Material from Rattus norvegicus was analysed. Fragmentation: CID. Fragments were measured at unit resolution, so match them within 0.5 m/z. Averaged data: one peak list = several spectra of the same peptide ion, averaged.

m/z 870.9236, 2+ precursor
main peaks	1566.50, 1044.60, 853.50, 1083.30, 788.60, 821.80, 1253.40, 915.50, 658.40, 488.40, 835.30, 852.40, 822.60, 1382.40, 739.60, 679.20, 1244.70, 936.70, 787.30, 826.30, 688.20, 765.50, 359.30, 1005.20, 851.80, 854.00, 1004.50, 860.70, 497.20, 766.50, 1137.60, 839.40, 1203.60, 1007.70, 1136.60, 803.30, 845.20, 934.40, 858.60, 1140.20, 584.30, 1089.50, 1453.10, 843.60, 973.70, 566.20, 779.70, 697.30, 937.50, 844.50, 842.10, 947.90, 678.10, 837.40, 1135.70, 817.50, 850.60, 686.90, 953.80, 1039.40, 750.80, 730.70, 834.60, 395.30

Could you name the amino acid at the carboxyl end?
Residue: arginine (R).

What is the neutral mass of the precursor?
1739.833 Da = 2 × (m/z − 1.00728).

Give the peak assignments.
y3 +ALR 359.30; y4 +E 488.40; y6 +GL 658.40; y7 +E 787.30; y8 +Q 915.50; y9 +E 1044.60; y11 +SL 1244.70; y12²⁺ +Q 686.90; y13²⁺ +Q 750.80; b4 497.20; b5 +S 584.30; b6 +L 697.30; b7 +E 826.30; b9 +QE 1083.30; b11 +GL 1253.40; b12 +E 1382.40; b5-H2O 566.20; b6-H2O 679.20

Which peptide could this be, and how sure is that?
1. Q[Gln->pyro-Glu]EQQSLEQEGLEALR 99%

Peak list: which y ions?
y3, y4, y6, y7, y8, y9, y11, y12 and y13.

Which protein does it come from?
Secernin-2 (Scrn2, Q6AYR8), residues 379 to 393.